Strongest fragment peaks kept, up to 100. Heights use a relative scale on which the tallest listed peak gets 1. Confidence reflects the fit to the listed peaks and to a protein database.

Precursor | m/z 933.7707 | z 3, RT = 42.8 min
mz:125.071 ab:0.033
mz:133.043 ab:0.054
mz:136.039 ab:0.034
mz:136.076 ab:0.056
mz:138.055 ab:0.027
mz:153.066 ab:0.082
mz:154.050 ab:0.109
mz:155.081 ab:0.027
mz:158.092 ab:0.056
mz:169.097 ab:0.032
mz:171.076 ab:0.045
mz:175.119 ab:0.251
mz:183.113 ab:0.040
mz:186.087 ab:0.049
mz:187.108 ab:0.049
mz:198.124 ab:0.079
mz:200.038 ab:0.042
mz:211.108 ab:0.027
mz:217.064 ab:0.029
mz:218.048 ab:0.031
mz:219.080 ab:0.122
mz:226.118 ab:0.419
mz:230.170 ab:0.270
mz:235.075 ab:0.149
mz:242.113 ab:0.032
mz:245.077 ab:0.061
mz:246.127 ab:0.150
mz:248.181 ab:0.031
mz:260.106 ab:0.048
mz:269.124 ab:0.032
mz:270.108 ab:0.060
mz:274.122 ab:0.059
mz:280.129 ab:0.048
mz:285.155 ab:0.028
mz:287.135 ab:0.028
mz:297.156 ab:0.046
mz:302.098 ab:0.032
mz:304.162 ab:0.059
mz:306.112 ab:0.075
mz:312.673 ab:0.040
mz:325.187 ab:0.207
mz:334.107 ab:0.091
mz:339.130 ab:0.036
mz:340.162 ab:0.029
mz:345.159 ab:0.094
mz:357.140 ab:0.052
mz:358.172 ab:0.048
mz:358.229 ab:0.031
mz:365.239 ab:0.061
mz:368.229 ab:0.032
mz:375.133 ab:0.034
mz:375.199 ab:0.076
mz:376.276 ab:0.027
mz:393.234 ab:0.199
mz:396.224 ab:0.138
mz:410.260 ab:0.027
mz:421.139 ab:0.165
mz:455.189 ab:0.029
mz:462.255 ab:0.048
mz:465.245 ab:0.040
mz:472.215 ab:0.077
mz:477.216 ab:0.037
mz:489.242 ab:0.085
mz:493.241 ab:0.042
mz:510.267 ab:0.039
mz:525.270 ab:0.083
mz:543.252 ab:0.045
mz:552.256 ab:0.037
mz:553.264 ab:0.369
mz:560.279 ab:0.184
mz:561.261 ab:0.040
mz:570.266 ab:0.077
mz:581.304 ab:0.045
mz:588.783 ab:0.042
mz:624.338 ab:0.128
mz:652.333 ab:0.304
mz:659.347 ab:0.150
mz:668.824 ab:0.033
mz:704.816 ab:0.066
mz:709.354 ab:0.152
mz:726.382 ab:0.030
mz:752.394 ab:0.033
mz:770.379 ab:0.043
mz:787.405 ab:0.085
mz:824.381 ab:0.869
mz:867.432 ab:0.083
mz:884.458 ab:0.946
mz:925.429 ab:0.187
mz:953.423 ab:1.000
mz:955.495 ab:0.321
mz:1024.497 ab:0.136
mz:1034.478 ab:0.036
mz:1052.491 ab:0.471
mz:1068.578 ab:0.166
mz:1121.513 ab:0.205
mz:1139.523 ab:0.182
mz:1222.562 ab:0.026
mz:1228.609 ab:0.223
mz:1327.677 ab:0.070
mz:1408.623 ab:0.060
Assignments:
175.12: y1
304.16: y2
375.20: y3
489.24: y4
560.28: y5
659.35: y6
787.41: y7
884.46: y8
955.50: y9
1068.58: y10
1228.61: y11
1327.68: y12
393.23: b1
553.26: b2
652.33: b3
709.35: b4
824.38: b5
953.42: b6
1052.49: b7
1139.52: b8
158.09: y1-NH3
287.14: y2-NH3
358.17: y3-NH3
472.22: y4-NH3
543.25: y5-NH3
770.38: y7-NH3
867.43: y8-NH3
1034.48: b7-H2O
1121.51: b8-H2O
1222.56: b9-CH4SO
1408.62: b11-CH4SO
365.24: a1
525.27: a2
624.34: a3
925.43: a6
1024.50: a7
169.10: int. AP
186.09: int. AN
187.11: int. VS
198.12: int. PQ-CO
217.06: int. SM[Oxidation]-H2O
219.08: int. M[Oxidation]A
226.12: int. PQ
235.08: int. SM[Oxidation]
245.08: int. DE
246.13: int. C[Carbamidomethyl]L-CO
260.11: int. C[Carbamidomethyl]V
274.12: int. C[Carbamidomethyl]L
285.16: int. VAN
297.16: int. APQ
302.10: int. GDE
306.11: int. SM[Oxidation]A
325.19: int. PQV
334.11: int. M[Oxidation]AD
345.16: int. C[Carbamidomethyl]LA
375.13: int. DVC[Carbamidomethyl]
396.22: int. APQV
421.14: int. SM[Oxidation]AD
510.27: int. PQVAN
581.30: int. PQVANA
133.04: C(cam) immonium
136.08: Y immonium
230.17: tag ion
Best candidate: [TMT6plex]-YC[Carbamidomethyl]VGDEVSM[Oxidation]ADVC[Carbamidomethyl]LAPQVANAER
Estimated confidence: near certain, 99%
Modifications: a TMT 6/10/11-plex tag on the N-terminus, carbamidomethylation on C2, oxidation on M9 and carbamidomethylation on C13 | Elemental formula: C113[13C]4H188N31[15N]O41S3 | Monoisotopic mass: 2798.2876 Da | Mass error: +0.9 ppm | Share of listed intensity explained: 87% | Bonds covered: 20 of 22 | Taxon: Rattus norvegicus | Observed mass: 2798.290 Da

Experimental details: The origin of the sample is Rattus norvegicus. Digestion of the proteins employed trypsin. Tandem mass spectra were obtained on Orbitrap Fusion by means of HCD fragmentation.